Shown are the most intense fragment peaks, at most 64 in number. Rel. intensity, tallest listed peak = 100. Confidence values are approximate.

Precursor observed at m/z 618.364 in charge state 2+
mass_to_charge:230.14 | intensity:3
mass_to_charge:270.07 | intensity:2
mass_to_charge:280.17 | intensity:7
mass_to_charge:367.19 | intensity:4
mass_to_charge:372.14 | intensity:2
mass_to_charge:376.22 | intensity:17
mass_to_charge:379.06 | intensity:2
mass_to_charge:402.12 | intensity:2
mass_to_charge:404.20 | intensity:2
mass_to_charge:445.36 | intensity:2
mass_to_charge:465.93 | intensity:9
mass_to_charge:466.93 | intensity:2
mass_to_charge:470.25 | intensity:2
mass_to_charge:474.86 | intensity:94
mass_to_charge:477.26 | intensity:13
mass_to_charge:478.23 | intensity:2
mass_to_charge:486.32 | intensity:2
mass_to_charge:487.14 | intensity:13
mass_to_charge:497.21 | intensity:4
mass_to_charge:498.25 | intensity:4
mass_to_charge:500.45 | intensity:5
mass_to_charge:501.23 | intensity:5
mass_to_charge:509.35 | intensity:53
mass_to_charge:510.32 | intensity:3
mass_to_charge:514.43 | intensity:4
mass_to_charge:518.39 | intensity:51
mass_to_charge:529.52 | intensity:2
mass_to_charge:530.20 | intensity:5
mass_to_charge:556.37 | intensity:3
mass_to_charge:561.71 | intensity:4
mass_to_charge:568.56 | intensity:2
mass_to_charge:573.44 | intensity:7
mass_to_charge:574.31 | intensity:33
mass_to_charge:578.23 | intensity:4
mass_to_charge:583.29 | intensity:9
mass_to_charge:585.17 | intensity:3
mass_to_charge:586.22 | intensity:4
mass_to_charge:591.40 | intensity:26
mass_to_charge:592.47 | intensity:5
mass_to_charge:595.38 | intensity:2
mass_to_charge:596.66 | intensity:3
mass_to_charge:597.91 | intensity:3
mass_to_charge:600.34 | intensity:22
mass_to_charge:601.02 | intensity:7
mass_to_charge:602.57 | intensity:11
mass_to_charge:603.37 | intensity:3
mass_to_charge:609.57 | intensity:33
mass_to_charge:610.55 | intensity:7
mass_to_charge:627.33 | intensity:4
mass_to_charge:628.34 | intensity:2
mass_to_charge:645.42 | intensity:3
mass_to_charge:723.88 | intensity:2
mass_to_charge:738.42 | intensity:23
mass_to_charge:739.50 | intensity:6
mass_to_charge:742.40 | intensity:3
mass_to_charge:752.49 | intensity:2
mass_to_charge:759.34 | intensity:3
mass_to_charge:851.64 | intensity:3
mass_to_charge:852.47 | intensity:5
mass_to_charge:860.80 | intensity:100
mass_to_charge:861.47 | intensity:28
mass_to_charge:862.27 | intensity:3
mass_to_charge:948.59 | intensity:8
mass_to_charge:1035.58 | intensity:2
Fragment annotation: 474.86 is y6^2 | 509.35 is y7-H2O^2 | 518.39 is y7^2 | 609.57 is parent-H2O^2 | 574.31 is y3-NH3 | 591.40 is y3 | 738.42 is y4 | 376.22 is y1 | 477.26 is y2 | 465.93 is y6-H2O^2 | 948.59 is y6 | 573.44 is y3-H2O | 739.50 is y4+i | 592.47 is y3+i | 627.33 is b6-H2O | 498.25 is b5 | 367.19 is b4-H2O | 645.42 is b6 | 742.40 is b7-NH3 | 851.64 is y5 | 759.34 is b7 | 470.25 is a5 | 1035.58 is y7 | 270.07 is b3-H2O | 628.34 is b6-H2O+i | 478.23 is y2+i
Proposed peptides:
- ISSPLFNTK[TMT6plex], 99%
Modified residues: a TMT 6/10/11-plex tag on K9
Elemental formula: C54[13C]4H95N12[15N]O16
Theoretical neutral mass: 1234.7124 Da
Matched intensity: 59%
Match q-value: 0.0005
Source protein: UDP-N-acetylglucosamine--peptide N-acetylglucosaminyltransferase 110 kDa subunit (OGT, O15294)
Residues: 1002-1010
Protein's organism: Homo sapiens

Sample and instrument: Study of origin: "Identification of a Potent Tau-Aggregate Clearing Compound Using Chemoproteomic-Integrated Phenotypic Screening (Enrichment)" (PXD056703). Species of origin: Homo sapiens. Conditions of this sample: strain: SH-SY5Y; material: cell lysate; extract: streptavidin enrichment of probe-labelled proteins. Peptides were produced with trypsin as the protease. Instrument and fragmentation method: Orbitrap Fusion Lumos, CID. MS2 resolution: low (0.5 m/z tolerance).